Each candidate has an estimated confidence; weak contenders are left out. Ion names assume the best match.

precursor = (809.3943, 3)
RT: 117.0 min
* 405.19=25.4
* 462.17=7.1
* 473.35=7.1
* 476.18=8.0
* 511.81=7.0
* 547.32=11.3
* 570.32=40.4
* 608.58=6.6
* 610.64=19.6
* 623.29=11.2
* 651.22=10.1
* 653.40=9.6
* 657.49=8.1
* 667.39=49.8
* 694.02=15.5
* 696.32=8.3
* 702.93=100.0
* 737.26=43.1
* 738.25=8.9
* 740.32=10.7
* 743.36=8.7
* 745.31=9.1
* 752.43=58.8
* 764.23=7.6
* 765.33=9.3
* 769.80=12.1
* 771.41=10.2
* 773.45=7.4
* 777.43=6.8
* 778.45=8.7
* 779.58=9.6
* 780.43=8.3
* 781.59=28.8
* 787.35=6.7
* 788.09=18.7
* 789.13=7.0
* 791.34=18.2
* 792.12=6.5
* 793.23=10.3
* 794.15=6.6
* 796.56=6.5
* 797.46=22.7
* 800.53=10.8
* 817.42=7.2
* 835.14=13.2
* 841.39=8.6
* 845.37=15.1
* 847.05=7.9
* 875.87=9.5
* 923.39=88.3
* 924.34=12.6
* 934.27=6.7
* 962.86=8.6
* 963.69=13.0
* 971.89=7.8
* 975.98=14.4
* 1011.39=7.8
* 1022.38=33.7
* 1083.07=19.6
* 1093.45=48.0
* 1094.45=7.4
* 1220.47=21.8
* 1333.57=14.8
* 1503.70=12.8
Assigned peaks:
| m/z | ion |
|---|---|
| 476.18 | y4 |
| 623.29 | y5 +M(ox) |
| 737.26 | y6 +N |
| 923.39 | y7 +W |
| 462.17 | y7^2 |
| 1022.38 | y8 +V |
| 511.81 | y8^2 |
| 1093.45 | y9 +A |
| 547.32 | y9^2 |
| 570.32 | b3 +(tmt)-QLV |
| 657.49 | b4 +S |
| 817.42 | b5 +C(cam) |
| 1220.47 | b10 |
| 610.64 | b10^2 |
| 1333.57 | b11 +I |
| 667.39 | b11^2 |
| 702.93 | b12^2 +A |
| 1503.70 | b13 +V |
| 752.43 | b13^2 |
| 845.37 | b14^2 +W |
| 975.98 | b16^2 +NM(ox) |
| 1083.07 | b18^2 +DV |
| 694.02 | b12-H2O^2 |
| 743.36 | b13-H2O^2 |
| 738.25 | y6 iso1 |
| 924.34 | y7 iso1 |
| 1094.45 | y9 iso1 |
Top hit: (tmt)-QLVSC(cam)SSDGGIAVWNM(ox)DVSR - 0.99
Modifications: a TMT 6/10/11-plex tag on the N-terminus, carbamidomethylation on C5 and oxidation on M16
Elemental formula: C98[13C]4H165N28[15N]O35S2
Calculated mass: 2425.1569 Da
Bond coverage: 11 of 19
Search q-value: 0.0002
Organism: Homo sapiens
Stretches of unproven order: Q1-V3, S6-G10, D17-V18, S19-R20

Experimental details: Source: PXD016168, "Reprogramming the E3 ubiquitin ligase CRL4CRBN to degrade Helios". Species of origin: Homo sapiens. Experimental condition: run type: fraction series; strain: Jurkat; material: cells; health: T-cell acute lymphoblastic leukemia cell line; time: 4 hours; tmt channels: vehicle (DMSO) x3, ALV1 1 µM, ALV2 1 µM; fraction: 5. Digestion enzyme: trypsin. MS instrument: Orbitrap Fusion Lumos | fragmentation: CID. Fragment m/z values are accurate only to about 0.5.